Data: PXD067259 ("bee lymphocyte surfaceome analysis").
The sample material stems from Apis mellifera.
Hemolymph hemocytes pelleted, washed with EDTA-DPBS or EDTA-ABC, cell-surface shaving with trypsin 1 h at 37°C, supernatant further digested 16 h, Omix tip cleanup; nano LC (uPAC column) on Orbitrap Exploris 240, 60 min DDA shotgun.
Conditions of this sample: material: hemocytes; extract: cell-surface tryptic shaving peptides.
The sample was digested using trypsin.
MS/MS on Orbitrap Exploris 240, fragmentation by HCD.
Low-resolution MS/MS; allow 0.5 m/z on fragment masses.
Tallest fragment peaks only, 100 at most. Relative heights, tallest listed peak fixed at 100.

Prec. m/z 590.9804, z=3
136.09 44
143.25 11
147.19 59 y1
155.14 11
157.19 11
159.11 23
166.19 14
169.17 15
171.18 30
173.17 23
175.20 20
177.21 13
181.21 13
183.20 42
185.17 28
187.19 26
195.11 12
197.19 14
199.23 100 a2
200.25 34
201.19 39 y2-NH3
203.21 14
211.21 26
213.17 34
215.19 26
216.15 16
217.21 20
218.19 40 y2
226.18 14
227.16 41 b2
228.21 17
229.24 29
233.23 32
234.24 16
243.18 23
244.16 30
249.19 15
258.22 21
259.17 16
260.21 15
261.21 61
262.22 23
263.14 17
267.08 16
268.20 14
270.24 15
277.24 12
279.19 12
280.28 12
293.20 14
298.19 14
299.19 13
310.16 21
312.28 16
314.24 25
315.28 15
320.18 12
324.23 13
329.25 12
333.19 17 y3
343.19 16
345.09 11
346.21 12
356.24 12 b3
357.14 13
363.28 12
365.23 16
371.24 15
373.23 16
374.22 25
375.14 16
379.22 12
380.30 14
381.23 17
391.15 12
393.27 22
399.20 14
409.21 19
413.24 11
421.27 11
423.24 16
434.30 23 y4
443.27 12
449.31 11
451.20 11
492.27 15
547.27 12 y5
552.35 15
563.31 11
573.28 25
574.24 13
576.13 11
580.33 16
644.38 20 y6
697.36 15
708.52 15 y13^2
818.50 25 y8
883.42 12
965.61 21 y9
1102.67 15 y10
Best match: ILEALEHFSSPITDAK
Confidence: almost certain
Molecular formula: C80H127N19O26
Theoretical neutral mass: 1769.9200 Da
Intensity explained: 22%
Bond coverage: 11 of 15
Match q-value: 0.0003
Source protein: Nuclear pore complex protein Nup153 (727447, A0A7M7LIJ4)
Residues: 330-345
Protein's organism: Apis mellifera
Neutral mass: 1769.919 Da